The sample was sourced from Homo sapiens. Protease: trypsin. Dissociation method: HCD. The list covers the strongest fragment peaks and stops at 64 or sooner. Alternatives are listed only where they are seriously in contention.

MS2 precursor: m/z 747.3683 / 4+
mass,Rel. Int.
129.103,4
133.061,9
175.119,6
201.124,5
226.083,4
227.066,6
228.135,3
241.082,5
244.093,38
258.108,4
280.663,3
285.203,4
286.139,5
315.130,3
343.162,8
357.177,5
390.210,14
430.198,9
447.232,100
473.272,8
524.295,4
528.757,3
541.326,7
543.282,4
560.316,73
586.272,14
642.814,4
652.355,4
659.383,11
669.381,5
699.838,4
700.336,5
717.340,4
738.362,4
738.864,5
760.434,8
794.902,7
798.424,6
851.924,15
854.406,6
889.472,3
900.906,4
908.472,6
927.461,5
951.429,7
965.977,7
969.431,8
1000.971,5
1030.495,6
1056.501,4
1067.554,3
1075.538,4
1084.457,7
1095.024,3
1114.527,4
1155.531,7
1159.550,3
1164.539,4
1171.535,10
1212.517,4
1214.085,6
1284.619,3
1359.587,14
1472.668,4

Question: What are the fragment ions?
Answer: 175.12 -> y1 | 201.12 -> TV internal | 228.14 -> LN internal | 258.11 -> QE internal | 280.66 -> y6^2+ | 285.20 -> b2 | 343.16 -> DLN internal | 357.18 -> NLE internal | 390.21 -> y4 | 447.23 -> y5 | 524.30 -> b4-NH3 | 528.76 -> b8^2+ | 541.33 -> b4 | 560.32 -> y6 | 586.27 -> b9^2+ | 642.81 -> b10^2+ | 652.36 -> b5-NH3 | 659.38 -> y7 | 669.38 -> b5 | 699.84 -> b11^2+ | 700.34 -> b11^2+ iso1 | 738.36 -> y14^2+ | 738.86 -> y14^2+ iso1 | 760.43 -> y8 | 794.90 -> y15^2+ | 798.42 -> b6 | 851.92 -> y16^2+ | 889.47 -> y9 | 908.47 -> y17^2+ | 927.46 -> b7 | 965.98 -> y18^2+ | 1030.50 -> y19^2+ | 1056.50 -> b8 | 1075.54 -> y11 | 1095.02 -> y20^2+ | 1155.53 -> b19-H2O^2+ | 1159.55 -> y21^2+ | 1164.54 -> b19^2+ | 1171.54 -> b9 | 1214.09 -> b20^2+ | 1284.62 -> b10

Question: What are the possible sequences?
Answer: KRQQQEEEDLNLEDRGEETVLGGGTR, confident, 99%

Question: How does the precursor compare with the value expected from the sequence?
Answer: The theoretical m/z is 747.3670, which gives an error of +1.8 ppm.

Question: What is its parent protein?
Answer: G patch domain-containing protein 4 (GPATCH4, Q5T3I0), residues 338 to 363.

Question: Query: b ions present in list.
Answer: b2, b4, b5, b6, b7, b8, b9, b10, b11, b19 and b20.

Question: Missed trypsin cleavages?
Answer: Missed cleavage count: 3; located after K1, R2 and R15.